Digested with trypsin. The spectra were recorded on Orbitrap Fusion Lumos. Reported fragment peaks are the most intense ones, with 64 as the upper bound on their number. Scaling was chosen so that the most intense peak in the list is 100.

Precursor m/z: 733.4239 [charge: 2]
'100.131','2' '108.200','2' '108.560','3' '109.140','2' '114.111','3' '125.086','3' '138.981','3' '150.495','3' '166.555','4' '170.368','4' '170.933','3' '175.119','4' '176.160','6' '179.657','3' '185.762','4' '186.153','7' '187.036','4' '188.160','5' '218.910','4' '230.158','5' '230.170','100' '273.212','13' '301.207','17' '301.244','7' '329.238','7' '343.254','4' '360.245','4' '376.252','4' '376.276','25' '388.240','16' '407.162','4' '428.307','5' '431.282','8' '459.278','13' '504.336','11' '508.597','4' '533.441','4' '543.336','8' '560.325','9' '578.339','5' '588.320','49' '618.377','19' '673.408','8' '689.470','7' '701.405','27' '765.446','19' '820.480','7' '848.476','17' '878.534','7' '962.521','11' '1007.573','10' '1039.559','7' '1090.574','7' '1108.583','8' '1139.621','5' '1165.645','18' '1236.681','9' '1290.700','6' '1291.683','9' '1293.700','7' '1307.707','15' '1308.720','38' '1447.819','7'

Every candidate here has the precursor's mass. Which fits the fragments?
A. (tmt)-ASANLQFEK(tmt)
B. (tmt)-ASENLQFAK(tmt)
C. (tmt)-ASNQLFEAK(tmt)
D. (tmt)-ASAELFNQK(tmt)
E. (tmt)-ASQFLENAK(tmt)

Final answer: D, (tmt)-ASAELFNQK(tmt). Matched b and y ions per candidate: 7 for A, 5 for B, 5 for C, 15 for D and 5 for E.

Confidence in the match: high
Identified fragments:
whole tag: 230.170
a1: 273.212
b1: 301.207
a2: 360.245
y1: 376.276
b2: 388.240
a3: 431.282
b3: 459.278
y2: 504.336
a4: 560.325
b4: 588.320
y3: 618.377
a5: 673.408
b5: 701.405
y4: 765.446
a6: 820.480
b6: 848.476
y5: 878.534
b7: 962.521
y6: 1007.573
b8: 1090.574
y8: 1165.645